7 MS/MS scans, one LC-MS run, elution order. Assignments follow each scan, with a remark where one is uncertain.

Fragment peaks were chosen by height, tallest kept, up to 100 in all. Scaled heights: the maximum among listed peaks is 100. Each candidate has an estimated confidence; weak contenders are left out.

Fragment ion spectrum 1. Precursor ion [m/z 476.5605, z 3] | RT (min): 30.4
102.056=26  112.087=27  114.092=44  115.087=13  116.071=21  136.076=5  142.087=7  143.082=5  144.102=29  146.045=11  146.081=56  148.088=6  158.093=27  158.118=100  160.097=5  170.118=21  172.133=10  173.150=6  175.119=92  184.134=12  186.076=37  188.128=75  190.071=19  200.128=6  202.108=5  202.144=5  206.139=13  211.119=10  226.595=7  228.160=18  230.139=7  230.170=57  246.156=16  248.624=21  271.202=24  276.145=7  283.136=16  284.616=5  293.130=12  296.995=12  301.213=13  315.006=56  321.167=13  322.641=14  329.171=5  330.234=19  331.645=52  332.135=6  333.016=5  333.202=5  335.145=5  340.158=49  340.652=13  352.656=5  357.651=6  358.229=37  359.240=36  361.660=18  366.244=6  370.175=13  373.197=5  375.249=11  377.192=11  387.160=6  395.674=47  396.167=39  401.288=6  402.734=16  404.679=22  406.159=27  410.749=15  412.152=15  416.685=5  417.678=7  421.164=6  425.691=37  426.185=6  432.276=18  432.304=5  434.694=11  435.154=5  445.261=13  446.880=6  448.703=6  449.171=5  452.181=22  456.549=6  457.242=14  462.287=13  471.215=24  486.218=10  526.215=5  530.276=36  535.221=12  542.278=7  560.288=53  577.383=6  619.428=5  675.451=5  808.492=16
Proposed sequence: [+229.1629]-QSDENLDLAR with a calcium ion in place of two protons (+37.947 Da) (unlocalised)
Certainty: probable
Protein: Lon protease homolog, mitochondrial (Lonp1, Q8CGK3)
Peak identities: 102.06 [imm E], 112.09 [imm R-NH3], 158.09 [y1-NH3], 175.12 [y1], 230.17 [tag ion], 246.16 [y2], 330.23 [a1], 358.23 [b1], 359.24 [y3], 361.66 [y6-NH3++], 370.18 [y6++], 425.69 [y7-H2O++], 426.19 [y7-NH3++], 434.69 [y7++], 445.26 [b2], 542.28 [b3-H2O], 560.29 [b3]

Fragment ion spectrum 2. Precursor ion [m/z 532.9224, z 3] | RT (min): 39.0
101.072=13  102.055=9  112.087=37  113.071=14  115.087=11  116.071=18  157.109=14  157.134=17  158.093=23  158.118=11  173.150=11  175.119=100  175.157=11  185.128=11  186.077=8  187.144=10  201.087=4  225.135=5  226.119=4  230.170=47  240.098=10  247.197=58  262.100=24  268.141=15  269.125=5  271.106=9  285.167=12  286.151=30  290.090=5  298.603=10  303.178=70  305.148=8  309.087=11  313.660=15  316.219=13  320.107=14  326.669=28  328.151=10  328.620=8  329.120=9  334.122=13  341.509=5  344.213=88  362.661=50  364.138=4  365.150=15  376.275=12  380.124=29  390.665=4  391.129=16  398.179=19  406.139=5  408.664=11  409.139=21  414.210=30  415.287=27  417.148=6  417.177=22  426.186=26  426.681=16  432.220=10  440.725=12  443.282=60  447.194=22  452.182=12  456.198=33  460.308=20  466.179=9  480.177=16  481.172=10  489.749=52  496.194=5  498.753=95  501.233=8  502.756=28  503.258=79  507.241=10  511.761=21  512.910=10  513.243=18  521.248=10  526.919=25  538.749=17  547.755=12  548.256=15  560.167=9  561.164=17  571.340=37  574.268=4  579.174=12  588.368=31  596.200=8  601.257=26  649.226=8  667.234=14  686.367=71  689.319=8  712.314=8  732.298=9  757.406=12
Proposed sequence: [+229.1629]-NVQDAIADAEQR with a calcium ion in place of two protons (+37.947 Da); the site is not settled
Certainty: probable
Protein: Keratin, type II cytoskeletal 2 epidermal (KRT2, P35908)
Peak identities: 101.07 [imm Q], 102.06 [imm E], 112.09 [imm R-NH3], 157.11 [y1-H2O], 158.09 [y1-NH3], 175.12 [y1], 230.17 [tag ion], 285.17 [y2-H2O], 286.15 [y2-NH3], 303.18 [y2], 316.22 [a1], 320.11 [y5-NH3++], 328.62 [y5++], 344.21 [b1], 364.14 [y6++], 409.14 [int. AIAD[+37.9469]], 414.21 [y3-H2O], 415.29 [a2], 432.22 [y3], 443.28 [b2], 447.19 [y8-H2O++], 456.20 [y8++], 503.26 [y4], 526.92 [prec-H2O+++], 571.34 [b3], 686.37 [b4], 757.41 [b5]

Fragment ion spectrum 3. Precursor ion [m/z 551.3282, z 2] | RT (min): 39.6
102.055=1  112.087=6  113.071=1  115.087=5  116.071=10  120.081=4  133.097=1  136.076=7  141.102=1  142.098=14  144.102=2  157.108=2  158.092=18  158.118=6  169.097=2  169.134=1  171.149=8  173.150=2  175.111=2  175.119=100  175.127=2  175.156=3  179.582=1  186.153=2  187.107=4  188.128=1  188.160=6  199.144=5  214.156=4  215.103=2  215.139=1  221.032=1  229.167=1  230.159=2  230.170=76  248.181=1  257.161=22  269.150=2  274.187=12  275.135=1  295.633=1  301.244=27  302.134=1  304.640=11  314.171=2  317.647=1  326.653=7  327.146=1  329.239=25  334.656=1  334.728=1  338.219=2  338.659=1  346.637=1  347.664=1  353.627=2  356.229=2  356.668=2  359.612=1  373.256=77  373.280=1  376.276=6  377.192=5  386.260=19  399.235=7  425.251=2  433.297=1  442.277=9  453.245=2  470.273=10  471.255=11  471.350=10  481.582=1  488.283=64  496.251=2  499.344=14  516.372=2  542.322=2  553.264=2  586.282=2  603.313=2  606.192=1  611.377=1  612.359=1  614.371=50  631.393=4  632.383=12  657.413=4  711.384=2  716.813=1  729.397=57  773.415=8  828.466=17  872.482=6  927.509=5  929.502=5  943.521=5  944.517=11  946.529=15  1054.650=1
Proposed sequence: [+229.1629]-VGIDN[+0.9840]VVR
Certainty: secure
Molecular formula: C45[13C]4H85N12[15N]O15
Error: +2.3 ppm
Matched intensity: 73%
Protein: Titin (Ttn, A2ASS6)
Peak identities: 112.09 [imm R-NH3], 157.11 [y1-H2O], 158.09 [y1-NH3], 171.15 [int. VV-CO], 175.12 [y1], 187.11 [int. N[+0.9840]V-CO], 199.14 [int. VV], 215.10 [int. N[+0.9840]V], 230.17 [tag ion], 257.16 [y2-NH3], 274.19 [y2], 301.24 [a1], 314.17 [int. N[+0.9840]VV], 329.24 [b1], 356.23 [y3-NH3], 373.26 [y3], 386.26 [b2], 470.27 [y4-H2O], 471.26 [y4-NH3], 471.35 [a3], 488.28 [y4], 499.34 [b3], 542.32 [prec-H2O++], 586.28 [y5-NH3], 603.31 [y5], 614.37 [b4], 711.38 [b5-H2O], 729.40 [b5], 773.42 [y7], 828.47 [b6]

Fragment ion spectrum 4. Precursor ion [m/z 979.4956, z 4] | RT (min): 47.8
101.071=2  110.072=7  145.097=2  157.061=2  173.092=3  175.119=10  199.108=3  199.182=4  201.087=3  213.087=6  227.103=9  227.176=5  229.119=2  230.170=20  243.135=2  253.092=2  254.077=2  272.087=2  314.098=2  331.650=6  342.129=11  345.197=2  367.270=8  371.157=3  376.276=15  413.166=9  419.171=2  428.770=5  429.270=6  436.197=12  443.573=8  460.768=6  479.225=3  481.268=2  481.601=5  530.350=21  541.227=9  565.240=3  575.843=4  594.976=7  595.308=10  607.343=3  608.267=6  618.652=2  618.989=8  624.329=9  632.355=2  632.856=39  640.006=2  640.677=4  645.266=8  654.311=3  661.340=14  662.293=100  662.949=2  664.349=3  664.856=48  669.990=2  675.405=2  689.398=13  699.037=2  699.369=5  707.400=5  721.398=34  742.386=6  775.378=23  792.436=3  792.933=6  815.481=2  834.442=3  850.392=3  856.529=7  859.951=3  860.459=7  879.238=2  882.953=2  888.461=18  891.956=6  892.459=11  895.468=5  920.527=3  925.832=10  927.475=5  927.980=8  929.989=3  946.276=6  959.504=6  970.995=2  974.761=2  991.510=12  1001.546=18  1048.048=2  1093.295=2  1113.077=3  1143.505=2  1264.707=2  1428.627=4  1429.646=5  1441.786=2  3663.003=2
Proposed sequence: [+229.1629]-AM[+15.9949]K[+229.1629]DGVHDIPEDAQLETAEN[+0.9840]SSVIIIPEC[+57.0215]TR isolated at M+1
Certainty: probable
Other possibilities: [+229.1629]-AM[+15.9949]K[+229.1629]DGVHDIPEDAQLETAENSSVIIIPEC[+57.0215]TR isolated at M+2 (outside chance)
A deamidated peptide is hard to tell from a heavier isotope of the unmodified one.
Molecular formula: C160[13C]8H275N41[15N]2O59S2
Matched intensity: 67%
Protein: Titin (Ttn, A2ASS6)
Peak identities (top candidate): 101.07 [imm Q], 110.07 [imm H], 145.10 [int. TA-CO], 173.09 [int. TA], 175.12 [y1], 199.11 [int. PE-CO], 199.18 [int. II-CO], 201.09 [int. AE], 227.10 [int. PE], 227.18 [int. II], 229.12 [int. DI], 230.17 [tag ion], 243.14 [int. LE], 253.09 [int. HD], 331.65 [y5++], 342.13 [int. PED], 413.17 [int. PEDA], 419.17 [y3-NH3], 436.20 [y3], 443.57 [b8+++], 460.77 [b4++], 481.27 [b9+++], 481.60 [b9+++ iso1], 541.23 [int. PEDAQ], 565.24 [y4], 594.98 [b12+++], 595.31 [b12+++ iso1], 607.34 [b7++], 618.65 [b13+++], 618.99 [b13+++ iso1], 645.27 [y5-NH3], 654.31 [int. PEDAQL], 661.34 [b14+++], 662.29 [y5], 664.86 [b8++], 699.04 [b15+++], 699.37 [b15+++ iso1], 721.40 [b9++], 775.38 [y6], 834.44 [b11++], 856.53 [b4-CH4SO], 882.95 [b12-H2O++], 888.46 [y7], 891.96 [b12++], 892.46 [b12++ iso1], 920.53 [b4], 927.48 [b13++], 927.98 [b13++ iso1], 991.51 [b14++], 1001.55 [y8], 1048.05 [b15++], 1264.71 [b8-CH4SO], 1441.79 [b9]

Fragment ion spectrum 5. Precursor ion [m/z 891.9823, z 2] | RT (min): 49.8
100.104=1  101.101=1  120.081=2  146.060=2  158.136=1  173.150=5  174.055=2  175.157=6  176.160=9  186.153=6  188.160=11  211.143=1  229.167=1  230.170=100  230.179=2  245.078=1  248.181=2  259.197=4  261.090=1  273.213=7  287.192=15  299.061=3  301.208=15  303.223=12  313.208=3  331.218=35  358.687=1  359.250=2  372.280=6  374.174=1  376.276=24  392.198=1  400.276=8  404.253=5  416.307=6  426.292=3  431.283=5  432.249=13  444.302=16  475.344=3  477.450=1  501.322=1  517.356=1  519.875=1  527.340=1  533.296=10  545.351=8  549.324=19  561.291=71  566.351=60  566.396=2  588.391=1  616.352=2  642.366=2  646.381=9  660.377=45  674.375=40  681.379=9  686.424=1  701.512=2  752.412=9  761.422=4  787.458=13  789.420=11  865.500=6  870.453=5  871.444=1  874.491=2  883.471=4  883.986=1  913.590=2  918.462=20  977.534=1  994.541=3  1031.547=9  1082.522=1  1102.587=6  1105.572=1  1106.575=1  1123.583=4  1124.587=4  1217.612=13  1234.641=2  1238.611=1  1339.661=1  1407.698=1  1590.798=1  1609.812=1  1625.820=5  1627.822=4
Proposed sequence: [+229.1629]-TLTDEELADW[+3.9949]K[+229.1629]
Certainty: probable
Molecular formula: C73[13C]8H129N15[15N]2O27
Error: +2.7 ppm
Matched intensity: 58%
Protein: Signal transducer and activator of transcription 3 (Stat3, P42227)
Peak identities: 230.17 [tag ion], 245.08 [int. DE], 303.22 [a1], 331.22 [b1], 359.25 [y1-NH3], 376.28 [y1], 416.31 [a2], 426.29 [b2-H2O], 444.30 [b2], 517.36 [a3], 527.34 [b3-H2O], 545.35 [b3], 549.32 [y2-NH3], 566.35 [y2], 642.37 [b4-H2O], 660.38 [b4], 681.38 [y3], 752.41 [y4], 761.42 [a5], 789.42 [b5], 865.50 [y5], 883.47 [prec-NH3++], 918.46 [b6], 994.54 [y6], 1031.55 [b7], 1102.59 [b8], 1105.57 [y7-H2O], 1106.58 [y7-H2O iso1], 1123.58 [y7], 1124.59 [y7 iso1], 1217.61 [b9], 1238.61 [y8], 1339.66 [y9], 1407.70 [b10]

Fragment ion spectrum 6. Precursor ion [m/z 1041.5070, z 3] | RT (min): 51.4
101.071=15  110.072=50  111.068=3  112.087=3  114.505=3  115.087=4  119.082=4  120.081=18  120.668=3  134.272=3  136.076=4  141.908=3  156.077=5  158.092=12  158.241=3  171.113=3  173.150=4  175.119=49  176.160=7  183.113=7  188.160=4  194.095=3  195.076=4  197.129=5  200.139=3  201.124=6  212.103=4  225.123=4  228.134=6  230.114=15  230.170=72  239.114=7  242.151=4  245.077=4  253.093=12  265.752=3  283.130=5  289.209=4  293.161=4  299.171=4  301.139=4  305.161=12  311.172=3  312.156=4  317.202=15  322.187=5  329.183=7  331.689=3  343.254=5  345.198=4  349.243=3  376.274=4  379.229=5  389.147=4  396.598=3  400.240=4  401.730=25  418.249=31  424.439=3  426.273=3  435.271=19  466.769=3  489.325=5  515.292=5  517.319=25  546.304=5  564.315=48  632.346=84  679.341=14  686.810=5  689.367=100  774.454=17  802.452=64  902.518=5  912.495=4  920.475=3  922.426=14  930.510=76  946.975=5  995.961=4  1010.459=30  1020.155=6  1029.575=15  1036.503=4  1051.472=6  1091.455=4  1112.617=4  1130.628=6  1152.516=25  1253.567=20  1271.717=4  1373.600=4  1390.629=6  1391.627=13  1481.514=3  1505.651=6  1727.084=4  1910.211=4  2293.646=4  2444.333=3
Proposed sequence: [+229.1629]-STVDGLQVTQLNMDHTTENEDELFR isolated at M+1
Certainty: secure
Molecular formula: C128[13C]4H210N35[15N]O49S
Matched intensity: 81%
Protein: TGF-beta-activated kinase 1 and MAP3K7-binding protein 1 (Tab1, Q8CF89)
Peak identities: 101.07 [imm Q], 110.07 [imm H], 112.09 [imm R-NH3], 120.08 [imm F], 158.09 [y1-NH3], 171.11 [int. GL], 175.12 [y1], 183.11 [int. TV-H2O], 200.14 [int. QV-CO], 201.12 [int. TV], 212.10 [int. TQ-H2O], 228.13 [int. QV], 230.11 [int. TQ], 230.17 [tag ion], 239.11 [int. HT], 242.15 [int. LQ], 245.08 [int. ED], 253.09 [int. DH], 289.21 [a1], 299.17 [int. GLQ], 305.16 [y2-NH3], 311.17 [int. QVT-H2O], 317.20 [b1], 322.19 [y2], 329.18 [int. QVT], 400.24 [b2-H2O], 418.25 [b2], 435.27 [y3], 489.33 [a3], 517.32 [b3], 546.30 [y4-H2O], 564.32 [y4], 632.35 [b4], 679.34 [y5], 686.81 [y11-H2O++], 689.37 [b5], 774.45 [a6], 802.45 [b6], 902.52 [a7], 912.50 [b7-H2O], 922.43 [y7], 930.51 [b7], 1029.58 [b8], 1051.47 [y8], 1112.62 [b9-H2O], 1130.63 [b9], 1152.52 [y9], 1253.57 [y10], 1373.60 [y11-NH3], 1390.63 [y11], 1391.63 [y11 iso1], 1505.65 [y12]

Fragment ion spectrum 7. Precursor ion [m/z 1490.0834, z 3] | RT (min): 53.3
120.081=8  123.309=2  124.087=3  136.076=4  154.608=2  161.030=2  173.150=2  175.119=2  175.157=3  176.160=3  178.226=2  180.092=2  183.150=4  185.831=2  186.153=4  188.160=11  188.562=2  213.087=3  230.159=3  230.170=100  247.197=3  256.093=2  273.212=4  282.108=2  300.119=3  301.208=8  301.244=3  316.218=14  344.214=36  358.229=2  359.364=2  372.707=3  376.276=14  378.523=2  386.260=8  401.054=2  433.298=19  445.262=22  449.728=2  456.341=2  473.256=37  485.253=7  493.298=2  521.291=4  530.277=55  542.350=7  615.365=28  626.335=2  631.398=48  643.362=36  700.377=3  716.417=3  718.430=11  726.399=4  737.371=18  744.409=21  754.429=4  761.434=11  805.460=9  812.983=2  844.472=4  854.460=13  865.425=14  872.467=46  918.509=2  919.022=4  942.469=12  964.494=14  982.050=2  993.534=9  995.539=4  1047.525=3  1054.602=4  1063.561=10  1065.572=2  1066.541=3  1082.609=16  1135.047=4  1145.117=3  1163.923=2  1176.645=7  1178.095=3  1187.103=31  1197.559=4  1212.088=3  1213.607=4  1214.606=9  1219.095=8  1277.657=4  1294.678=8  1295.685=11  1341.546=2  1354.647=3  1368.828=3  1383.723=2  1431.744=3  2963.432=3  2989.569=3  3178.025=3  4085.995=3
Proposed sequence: [+229.1629]-NEGITQPLPDSPK[+229.1629]PM[+15.9949]GTDQAIDALSSDFTC[+57.0215]SSPTGK[+229.1629] isolated at M+2
Certainty: favoured
Other possibilities: [+229.1629]-NEGITQPLPDSPK[+229.1629]P[+15.9949]MGTDQAIDALSSDFTC[+57.0215]SSPTGK[+229.1629] isolated at M+2 (outside chance)
The peaks do not settle the modification site.
Protein: Calpastatin (Cast, P51125)
Peak identities (top candidate): 120.08 [imm F], 213.09 [int. PD], 230.17 [tag ion], 282.11 [int. PDS-H2O], 300.12 [int. PDS], 316.22 [a1], 344.21 [b1], 376.28 [y1], 433.30 [y2], 445.26 [a2], 473.26 [b2], 530.28 [b3], 542.35 [int. SPK[+229.1629]], 615.37 [a4], 626.34 [b4-NH3], 631.40 [y4], 643.36 [b4], 716.42 [a5], 718.43 [y5], 726.40 [b5-H2O], 744.41 [b5], 754.43 [int. PDSPK[+229.1629]], 805.46 [y6], 844.47 [a6], 854.46 [b6-H2O], 872.47 [b6], 918.51 [b13++], 1065.57 [b8-NH3], 1066.54 [y8], 1082.61 [b8], 1213.61 [y9], 1214.61 [y9 iso1], 1277.66 [b10-NH3], 1294.68 [b10], 1295.69 [b10 iso1]

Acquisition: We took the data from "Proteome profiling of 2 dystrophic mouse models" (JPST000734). The sample originates from Mus musculus. Proteolysis was carried out with trypsin. Instrument: Q Exactive (fragmentation by HCD).